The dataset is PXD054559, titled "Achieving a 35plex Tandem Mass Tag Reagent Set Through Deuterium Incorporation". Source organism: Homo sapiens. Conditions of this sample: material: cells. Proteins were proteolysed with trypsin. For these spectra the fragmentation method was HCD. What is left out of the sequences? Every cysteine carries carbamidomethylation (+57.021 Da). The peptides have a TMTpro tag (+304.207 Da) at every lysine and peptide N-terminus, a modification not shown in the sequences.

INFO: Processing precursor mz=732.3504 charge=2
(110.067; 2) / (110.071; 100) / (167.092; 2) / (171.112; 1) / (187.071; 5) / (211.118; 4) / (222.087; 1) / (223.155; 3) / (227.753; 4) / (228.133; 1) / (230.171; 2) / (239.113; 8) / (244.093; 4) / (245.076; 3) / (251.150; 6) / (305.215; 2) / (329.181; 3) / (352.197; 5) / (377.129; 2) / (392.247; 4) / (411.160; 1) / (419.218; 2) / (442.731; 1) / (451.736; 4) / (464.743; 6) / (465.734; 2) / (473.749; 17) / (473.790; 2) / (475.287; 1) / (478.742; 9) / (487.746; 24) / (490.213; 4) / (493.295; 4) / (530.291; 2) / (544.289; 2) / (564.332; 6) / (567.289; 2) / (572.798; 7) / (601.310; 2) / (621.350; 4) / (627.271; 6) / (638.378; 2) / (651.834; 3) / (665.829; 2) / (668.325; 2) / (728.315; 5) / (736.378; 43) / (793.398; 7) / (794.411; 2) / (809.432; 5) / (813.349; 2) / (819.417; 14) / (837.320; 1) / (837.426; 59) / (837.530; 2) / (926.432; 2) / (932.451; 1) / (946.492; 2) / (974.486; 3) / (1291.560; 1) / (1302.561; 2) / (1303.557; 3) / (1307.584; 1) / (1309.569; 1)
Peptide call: STAGDTHLGGED - 0.99
Formula: C53[13C]7H95N15[15N]2O25
Mass error: +0.1 ppm
Cleavages seen: 11 of 11
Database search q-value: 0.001
Specificity: one end was not made by the enzyme
Order taken from the database: none
Marked peaks: 110.07 is Imm-H, 171.11 is int LG, 187.07 is int GE, 211.12 is int TH-28, 223.16 is int HL-28, 228.13 is int LGG, 239.11 is int TH, 244.09 is int AGD, 245.08 is y2-18, 251.15 is int HL, 305.22 is cleaved tag, 352.20 is int THL, 377.13 is y4, 392.25 is b1, 411.16 is int GDTH, 475.29 is b2-18, 478.74 is b7-18^2, 487.75 is b7^2, 490.21 is y5, 493.30 is b2, 544.29 is b8^2, 564.33 is b3, 572.80 is b9^2, 601.31 is b10^2, 621.35 is b4, 627.27 is y6, 665.83 is b11^2, 728.32 is y7, 736.38 is b5, 809.43 is a6, 819.42 is b6-18, 837.43 is b6, 946.49 is a7, 974.49 is b7